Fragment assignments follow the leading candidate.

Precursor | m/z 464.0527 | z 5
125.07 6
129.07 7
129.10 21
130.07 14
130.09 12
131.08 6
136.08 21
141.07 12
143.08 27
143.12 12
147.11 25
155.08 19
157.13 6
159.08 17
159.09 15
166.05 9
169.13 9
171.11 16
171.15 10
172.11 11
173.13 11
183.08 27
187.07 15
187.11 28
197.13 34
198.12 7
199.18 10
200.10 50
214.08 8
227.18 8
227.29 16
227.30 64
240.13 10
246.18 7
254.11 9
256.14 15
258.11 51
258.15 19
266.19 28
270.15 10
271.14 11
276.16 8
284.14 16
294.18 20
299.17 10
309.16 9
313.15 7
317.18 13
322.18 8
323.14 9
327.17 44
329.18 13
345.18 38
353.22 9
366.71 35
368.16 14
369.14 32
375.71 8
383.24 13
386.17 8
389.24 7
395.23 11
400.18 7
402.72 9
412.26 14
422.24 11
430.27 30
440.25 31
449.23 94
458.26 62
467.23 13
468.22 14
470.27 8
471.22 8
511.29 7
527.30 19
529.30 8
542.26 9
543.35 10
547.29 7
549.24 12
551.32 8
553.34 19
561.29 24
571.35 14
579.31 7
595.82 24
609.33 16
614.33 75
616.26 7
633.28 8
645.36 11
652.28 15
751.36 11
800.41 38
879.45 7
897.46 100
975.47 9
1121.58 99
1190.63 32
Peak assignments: 147.11 y1 | 246.18 y2 | 383.24 y3 | 470.27 y4 | 527.30 y5 | 614.33 y6 | 800.41 y7 | 897.46 y8 | 449.23 y8^2+ | 547.29 y10^2+ | 1190.63 y11 | 595.82 y11^2+ | 645.36 y12^2+ | 171.11 b2 | 258.15 b3 | 345.18 b4 | 458.26 b5 | 571.35 b6 | 129.10 y1-18 | 130.09 y1-17 | 879.45 y8-18 | 240.13 b3-18 | 327.17 b4-18 | 440.25 b5-18 | 553.34 b6-18 | 143.12 a2 | 317.18 a4 | 430.27 a5 | 543.35 a6 | 258.11 internal-AAD | 271.14 internal-AQA | 294.18 internal-PT[-18.0106]L | 386.17 internal-QAAD | 652.28 internal-PWSGSH | 159.09 Imm-W
Suggested sequence: IGSSLIAQAADVPT[-18.0106]LPWSGSHVK [0.85]
Modifications: dehydration on T14 | Theoretical neutral mass: 2315.2274 Da | Mass error: -0.1 ppm | Intensity explained: 48% | Backbone bonds with an ion: 16 of 22

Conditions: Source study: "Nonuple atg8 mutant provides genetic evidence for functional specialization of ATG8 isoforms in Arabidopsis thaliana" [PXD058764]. Biological source: Arabidopsis thaliana. Experimental condition: strain: Col-0; material: seedlings, 7-day-old; extract: streptavidin pull-down of biotinylated proteins, on-bead trypsin digest. The digesting enzyme was trypsin. Fragmentation was carried out by HCD, with Orbitrap Exploris 480 as the instrument.